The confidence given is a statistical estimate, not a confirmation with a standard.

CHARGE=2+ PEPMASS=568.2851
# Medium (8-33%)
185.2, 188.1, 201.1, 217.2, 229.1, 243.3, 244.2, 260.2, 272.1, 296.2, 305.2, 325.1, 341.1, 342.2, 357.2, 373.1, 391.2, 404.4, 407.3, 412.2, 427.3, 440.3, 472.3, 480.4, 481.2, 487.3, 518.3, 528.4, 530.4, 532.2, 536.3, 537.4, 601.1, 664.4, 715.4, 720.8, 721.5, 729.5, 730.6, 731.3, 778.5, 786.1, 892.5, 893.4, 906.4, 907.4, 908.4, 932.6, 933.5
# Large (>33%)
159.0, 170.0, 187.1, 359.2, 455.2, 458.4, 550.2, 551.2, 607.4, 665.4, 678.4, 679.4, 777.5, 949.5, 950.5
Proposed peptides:
1. DAGDVAAEFLK (99%)
Monoisotopic mass: 1134.5557 Da
Error: -0.0 ppm
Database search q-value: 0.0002
Precursor neutral mass: 1134.556 Da
Order not shown by the fragments: D1-A2, L10-K11
Identified fragments: 260.2 y2, 407.3 y3, 536.3 y4, 607.4 y5, 678.4 y6, 777.5 y7, 892.5 y8, 949.5 y9, 187.1 b2, 244.2 b3, 359.2 b4, 518.3 y4-H2O, 341.1 b4-H2O, 440.3 b5-H2O, 159.0 a2, 778.5 y7 isotope, 893.4 y8 isotope, 950.5 y9 isotope

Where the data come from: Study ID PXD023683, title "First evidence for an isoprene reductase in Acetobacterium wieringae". An anaerobic enrichment culture dominated by Acetobacterium wieringae (with a minor Comamonas sp.) was grown on H2/bicarbonate with or without isoprene to find proteins involved in isoprene reduction to methylbutene. Label-free comparative metaproteomics of replicate cultures from both conditions was combined with metagenome-assembled genomes. Sample conditions: organism: enrichment culture (Acetobacterium wieringae and Comamonas sp.); material: cells; medium: H2/bicarbonate minimal medium; treatment: no isoprene; time: 10 days. Proteins were cut into peptides with trypsin. MS instrument: Orbitrap Fusion Lumos | fragmentation: HCD. The fragment scans are low resolution (about ±0.5 m/z).